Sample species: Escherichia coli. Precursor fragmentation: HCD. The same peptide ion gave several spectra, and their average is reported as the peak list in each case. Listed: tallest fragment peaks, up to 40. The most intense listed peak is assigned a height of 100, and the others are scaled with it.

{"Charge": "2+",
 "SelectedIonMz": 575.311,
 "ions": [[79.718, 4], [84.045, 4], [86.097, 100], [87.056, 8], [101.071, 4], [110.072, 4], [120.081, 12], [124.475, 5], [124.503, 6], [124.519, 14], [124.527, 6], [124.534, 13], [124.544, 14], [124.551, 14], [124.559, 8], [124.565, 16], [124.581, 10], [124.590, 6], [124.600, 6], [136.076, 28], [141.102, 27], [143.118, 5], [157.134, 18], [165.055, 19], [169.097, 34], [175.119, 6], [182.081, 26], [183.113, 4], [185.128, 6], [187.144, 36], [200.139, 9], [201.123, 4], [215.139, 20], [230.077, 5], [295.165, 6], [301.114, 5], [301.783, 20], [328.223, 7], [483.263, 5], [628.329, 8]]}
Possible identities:
1. TLLANDINLY, confident, 99%
Theoretical neutral mass: 1148.6077 Da
Explained intensity: 50%
Protein match: GTP cyclohydrolase 1 type 2 homolog (ybgI, P0AFP6)
Protein positions: 85-94
Order not shown by the fragments: T1-L2, A4-D6, I7-N8
Ions assigned: {"y1": 182.081, "y2": 295.165, "b2": 215.139, "b3": 328.223, "b6": 628.329, "a2": 187.144, "internal-LA-CO": 157.134, "internal-LA": 185.128, "internal-ND": 230.077, "internal-AND": 301.114, "immonium L/I": 86.097, "immonium N": 87.056, "immonium Y": 136.076}